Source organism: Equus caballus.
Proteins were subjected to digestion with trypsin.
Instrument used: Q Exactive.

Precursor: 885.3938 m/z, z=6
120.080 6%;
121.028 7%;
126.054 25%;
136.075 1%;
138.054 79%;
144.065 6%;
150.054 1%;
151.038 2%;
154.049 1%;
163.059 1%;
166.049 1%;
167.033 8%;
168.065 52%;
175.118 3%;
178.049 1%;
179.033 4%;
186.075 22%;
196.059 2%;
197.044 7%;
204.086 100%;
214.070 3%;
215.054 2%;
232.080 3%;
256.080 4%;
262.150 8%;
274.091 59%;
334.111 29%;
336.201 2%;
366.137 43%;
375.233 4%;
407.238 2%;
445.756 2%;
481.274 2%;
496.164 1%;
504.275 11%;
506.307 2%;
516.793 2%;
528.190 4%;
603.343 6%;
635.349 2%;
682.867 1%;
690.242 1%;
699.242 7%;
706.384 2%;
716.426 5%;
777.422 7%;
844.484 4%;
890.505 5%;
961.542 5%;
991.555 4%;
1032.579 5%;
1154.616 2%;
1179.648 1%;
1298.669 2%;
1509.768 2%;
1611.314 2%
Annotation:
  175.118 y1 +R
  262.150 y2 +S
  375.233 y3 +I
  504.275 y4 +E
  603.343 y5 +V
  716.426 y6 +L
  844.484 y7 +Q
  991.555 y8 +F
  1154.616 y9 +Y
  1298.669 y11 +GS
  336.201 b3 +VVH
  407.238 b4 +A
  506.307 b5 +V
  635.349 b6 +E
  706.384 b7 +A
  777.422 b8 +A
  890.505 b9 +L
  445.756 b9++
  961.542 b10 +A
  481.274 b10++
  1032.579 b11 +A
  516.793 b11++
  1179.648 b12 +F
  682.867 b14++ +NA
  138.054 oxonium HexNAc fragment
  144.065 oxonium HexNAc fragment
  168.065 oxonium HexNAc-2H2O
  186.075 oxonium HexNAc-H2O
  204.086 oxonium HexNAc
  274.091 oxonium NeuAc-H2O
  366.137 oxonium HexHexNAc
  528.190 oxonium Hex2HexNAc
  1509.768 Y0++
  1611.314 Y1++
  120.080 imm F
  136.075 imm Y
Sequence: VVHAVEAALAAFNAQNNGSYFQLVEISR with an N-glycan of about 2288 Da, composition not settled, taking the precursor as the M+1 isotope peak, fairly high